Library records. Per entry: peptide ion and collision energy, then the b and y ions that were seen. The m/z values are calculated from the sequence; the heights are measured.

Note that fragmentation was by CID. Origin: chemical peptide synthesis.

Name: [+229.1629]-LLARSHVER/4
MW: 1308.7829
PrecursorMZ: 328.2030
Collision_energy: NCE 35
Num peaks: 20
175.119 21 y1
202.119 26 y3++
270.648 3 y4++
285.491 5 y7+++
303.194 23 b6+++
304.162 67 y2
314.164 20 y5++
323.186 3 y8+++
336.217 2 b7+++
342.242 8 b4++
343.254 23 b1
379.231 5 b8+++
385.758 29 b5++
392.215 5 y6++
403.230 33 y3
427.733 29 y7++
454.287 100 b6++
456.338 8 b2
484.275 9 y8++
503.822 2 b7++

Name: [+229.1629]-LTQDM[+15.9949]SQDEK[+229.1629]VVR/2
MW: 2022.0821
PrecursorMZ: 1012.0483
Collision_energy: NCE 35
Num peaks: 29
343.254 8 b1
373.256 2 y3
444.302 4 b2
572.361 7 b3
668.858 13 y9++
687.387 100 b4
726.372 2 y10++
730.514 26 y4
790.401 2 y11++
825.924 2 b10++
834.423 4 b5
840.925 5 y12++
859.556 100 y5
875.458 3 b11++
921.455 3 b6
924.992 12 b12++
974.583 7 y6
1049.513 3 b7
1102.642 10 y7
1164.540 55 b8
1189.674 8 y8
1293.583 11 b9
1336.709 42 y9
1451.736 5 y10
1579.795 2 y11
1650.841 2 b10
1680.842 8 y12
1749.909 1 b11
1848.978 9 b12

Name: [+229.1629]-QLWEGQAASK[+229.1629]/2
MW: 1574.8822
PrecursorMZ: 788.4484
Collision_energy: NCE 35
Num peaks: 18
358.229 100 b1
367.224 2 y5++
376.276 46 y1
463.308 50 y2
471.313 78 b2
534.345 47 y3
605.382 56 y4
657.392 79 b3
733.441 16 y5
790.462 5 y6
843.456 14 b5
919.505 68 y7
971.515 43 b6
1042.552 35 b7
1105.584 90 y8
1113.589 34 b8
1200.621 21 b9
1218.668 62 y9

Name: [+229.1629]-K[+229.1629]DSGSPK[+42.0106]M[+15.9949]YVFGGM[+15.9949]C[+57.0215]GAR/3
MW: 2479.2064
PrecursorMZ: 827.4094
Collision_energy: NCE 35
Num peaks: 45
246.156 2 y2
294.218 1 b1++
303.178 5 y3
305.625 1 y5++
351.731 61 b2++
395.247 13 b3++
423.758 7 b4++
436.181 2 y8++
463.208 9 y4
467.274 29 b5++
567.247 1 y10++
587.428 19 b1
600.853 50 b7++
610.244 6 y5
640.765 2 y11++
667.265 16 y6
674.371 90 b8++
702.455 18 b2
724.286 83 y7
725.817 10 y12++
755.902 100 b9++
774.344 74 y13++
789.487 8 b3
817.860 4 y14++
846.509 25 b4
871.355 86 y8
878.971 61 b11++
889.887 2 y16++
907.482 18 b12++
933.541 56 b5
935.992 8 b13++
947.400 2 y17++
970.423 38 y9
1009.510 13 b14++
1089.525 7 b15++
1118.036 3 b16++
1133.487 30 y10
1153.555 30 b17++
1200.699 11 b7
1280.522 18 y11
1347.734 3 b8
1450.628 3 y12
1547.680 3 y13
1634.712 2 y14
1778.766 3 y16

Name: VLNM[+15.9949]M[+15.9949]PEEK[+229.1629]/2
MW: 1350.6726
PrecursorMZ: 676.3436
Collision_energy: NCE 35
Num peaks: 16
327.203 3 b3
376.276 24 y1
439.728 4 y5++
474.238 8 b4
505.318 11 y2
513.246 14 y6++
570.267 72 y7++
621.273 31 b5
626.809 11 y8++
634.361 9 y3
731.414 100 y4
847.369 3 b7
878.449 17 y5
976.411 6 b8
1025.484 5 y6
1139.527 2 y7

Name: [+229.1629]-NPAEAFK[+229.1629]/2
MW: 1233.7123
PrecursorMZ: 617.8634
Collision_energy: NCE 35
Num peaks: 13
344.213 58 b1
376.276 17 y1
441.266 5 b2
446.260 2 y6++
512.303 11 b3
523.344 18 y2
594.381 34 y3
641.346 23 b4
712.383 13 b5
723.424 16 y4
794.461 7 y5
859.451 8 b6
891.514 100 y6

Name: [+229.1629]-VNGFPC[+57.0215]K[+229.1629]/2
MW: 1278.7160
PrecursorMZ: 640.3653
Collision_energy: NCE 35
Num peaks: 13
329.239 27 b1
376.276 26 y1
443.282 21 b2
476.250 2 y6++
500.303 35 b3
536.306 7 y2
633.359 100 y3
647.371 41 b4
744.424 1 b5
780.428 13 y4
837.449 21 y5
904.455 6 b6
951.492 47 y6

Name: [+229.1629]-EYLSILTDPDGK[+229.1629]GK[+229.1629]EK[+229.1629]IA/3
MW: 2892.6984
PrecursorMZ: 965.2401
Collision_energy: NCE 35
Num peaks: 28
359.213 3 b1
522.276 4 b2
560.397 3 y3
635.360 5 b3
689.440 1 y4
722.392 7 b4
730.992 2 y7++
759.503 57 y8++
817.016 6 y9++
835.476 9 b5
865.543 100 y10++
896.001 2 b12++
923.056 3 y11++
924.511 2 b13++
948.560 8 b6
973.580 1 y12++
1030.122 4 y13++
1049.608 3 b7
1086.664 3 y14++
1103.140 1 b14++
1103.719 3 y6
1130.180 3 y15++
1164.635 57 b8
1167.662 3 b15++
1186.722 3 y16++
1268.254 4 y17++
1376.715 10 b10
1730.078 1 y10

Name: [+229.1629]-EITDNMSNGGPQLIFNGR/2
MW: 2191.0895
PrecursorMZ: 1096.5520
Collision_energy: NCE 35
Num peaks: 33
346.183 2 y3
359.213 18 b1
472.297 13 b2
493.252 18 y4
501.280 1 y9++
573.345 11 b3
606.336 13 y5
688.371 100 b4
719.420 13 y6
802.414 22 b5
847.478 2 y7
917.449 1 y17++
933.455 20 b6
944.531 17 y8
1001.553 13 y9
1020.487 10 b7
1058.574 28 y10
1134.530 14 b8
1172.617 17 y11
1191.551 9 b9
1248.573 15 b10
1259.649 25 y12
1345.625 2 b11
1390.690 13 y13
1473.684 8 b12
1504.733 81 y14
1586.768 10 b13
1619.760 10 y15
1699.852 11 b14
1720.807 16 y16
1833.891 9 y17
1846.921 4 b15
1960.964 2 b16